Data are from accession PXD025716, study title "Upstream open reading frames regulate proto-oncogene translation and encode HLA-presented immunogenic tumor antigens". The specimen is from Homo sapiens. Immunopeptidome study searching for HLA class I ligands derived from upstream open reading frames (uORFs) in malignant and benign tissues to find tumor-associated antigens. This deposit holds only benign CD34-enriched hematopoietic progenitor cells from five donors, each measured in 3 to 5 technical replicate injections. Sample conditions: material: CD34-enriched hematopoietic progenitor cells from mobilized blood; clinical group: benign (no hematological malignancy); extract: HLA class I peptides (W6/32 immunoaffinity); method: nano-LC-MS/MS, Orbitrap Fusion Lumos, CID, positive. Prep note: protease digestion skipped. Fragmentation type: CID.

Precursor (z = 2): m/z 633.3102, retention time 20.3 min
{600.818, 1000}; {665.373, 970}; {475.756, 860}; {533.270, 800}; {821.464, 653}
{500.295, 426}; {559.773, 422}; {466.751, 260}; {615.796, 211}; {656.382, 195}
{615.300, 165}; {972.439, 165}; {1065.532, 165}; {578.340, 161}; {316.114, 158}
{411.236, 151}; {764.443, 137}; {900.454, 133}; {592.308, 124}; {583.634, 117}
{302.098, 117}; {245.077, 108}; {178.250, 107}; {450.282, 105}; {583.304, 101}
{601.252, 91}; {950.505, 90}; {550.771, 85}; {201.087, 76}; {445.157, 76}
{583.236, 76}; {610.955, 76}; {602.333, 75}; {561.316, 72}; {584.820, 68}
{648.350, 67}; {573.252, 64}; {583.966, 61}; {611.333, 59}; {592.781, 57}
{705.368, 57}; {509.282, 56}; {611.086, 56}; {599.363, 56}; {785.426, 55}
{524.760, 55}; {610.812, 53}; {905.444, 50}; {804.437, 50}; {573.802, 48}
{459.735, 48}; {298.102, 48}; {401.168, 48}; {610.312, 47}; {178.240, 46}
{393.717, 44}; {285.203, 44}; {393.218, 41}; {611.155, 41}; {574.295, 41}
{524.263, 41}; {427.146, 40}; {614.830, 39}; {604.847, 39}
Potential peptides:
1. AEDEGVSQRKF: 0.99
Modifications: none | Elemental formula: C53H84N16O20 | Precursor mass error: +0.8 ppm | Protein: Chloride intracellular channel protein 1 (CLIC1, O00299) | Taxon: Homo sapiens
Annotated peaks:
201.087 → b2
245.077 → int. ED
285.203 → int. RK
298.102 → b3-H2O
302.098 → int. DEG
316.114 → b3
401.168 → int. DEGV
411.236 → y7^2
427.146 → b4-H2O
445.157 → b4
450.282 → y3
466.751 → y8-H2O^2
475.756 → y8^2
500.295 → int. SQRK
524.263 → y9-H2O^2
524.760 → y9-NH3^2
533.270 → y9^2
550.771 → b10^2
561.316 → y4-NH3
573.252 → a6
578.340 → y4
583.236 → b6-H2O
601.252 → b6
648.350 → y5-NH3
665.373 → y5
764.443 → y6
804.437 → y7-NH3
821.464 → y7
950.505 → y8
972.439 → b9
1065.532 → y9